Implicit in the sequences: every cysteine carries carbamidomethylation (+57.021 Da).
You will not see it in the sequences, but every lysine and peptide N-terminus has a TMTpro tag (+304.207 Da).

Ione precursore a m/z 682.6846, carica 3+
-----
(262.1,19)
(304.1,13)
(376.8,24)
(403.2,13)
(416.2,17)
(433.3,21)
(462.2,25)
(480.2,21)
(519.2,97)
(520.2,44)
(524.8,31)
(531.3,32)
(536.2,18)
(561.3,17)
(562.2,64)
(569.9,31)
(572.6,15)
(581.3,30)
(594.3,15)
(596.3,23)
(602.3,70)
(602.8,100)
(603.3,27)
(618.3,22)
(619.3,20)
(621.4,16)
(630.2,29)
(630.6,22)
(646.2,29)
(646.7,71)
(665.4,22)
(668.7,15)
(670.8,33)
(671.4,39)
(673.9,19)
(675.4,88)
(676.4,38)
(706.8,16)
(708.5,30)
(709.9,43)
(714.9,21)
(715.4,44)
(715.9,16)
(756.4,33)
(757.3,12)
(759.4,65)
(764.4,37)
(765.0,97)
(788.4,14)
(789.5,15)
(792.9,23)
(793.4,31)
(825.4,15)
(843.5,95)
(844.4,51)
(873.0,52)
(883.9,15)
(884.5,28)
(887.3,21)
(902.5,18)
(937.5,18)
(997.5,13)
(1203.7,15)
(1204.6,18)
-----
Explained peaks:
y2	262.1
b1	433.3
y4	462.2
y5	519.2
y5 iso1	520.2
b2	596.3
y12^2	602.8
y6	618.3
b8^2	630.2
y13^2	646.2
y7	675.4
y7 iso1	676.4
b10^2	714.9
b3	756.4
b3 iso1	757.3
b11^2	764.4
y8	788.4
b12^2	792.9
b4-H2O	825.4
b4	843.5
b4 iso1	844.4
b14-H2O^2	883.9
y9	902.5
b6	997.5
y12	1203.7
Interpretation: QYCSPGFNLGVGSLSR
Certainty: 0.99
Matched intensity: 43%
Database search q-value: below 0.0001
Neutral mass: 2045.032 Da
Order not fixed by the main ion series: P5-G6, S13-L14, S15-R16

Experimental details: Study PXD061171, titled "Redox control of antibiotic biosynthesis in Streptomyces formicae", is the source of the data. The sample analysed here came from Streptomyces formicae. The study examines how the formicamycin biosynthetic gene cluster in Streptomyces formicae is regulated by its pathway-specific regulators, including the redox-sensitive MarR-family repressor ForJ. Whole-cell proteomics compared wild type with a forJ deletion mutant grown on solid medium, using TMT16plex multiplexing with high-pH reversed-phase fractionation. Conditions of this sample: material: whole-cell biomass; medium: SFM agar; time: 5 days growth. Enzyme used for proteolysis: trypsin. Fragmentation by CID; spectra measured on Orbitrap Eclipse. Fragment m/z values are accurate only to about 0.5.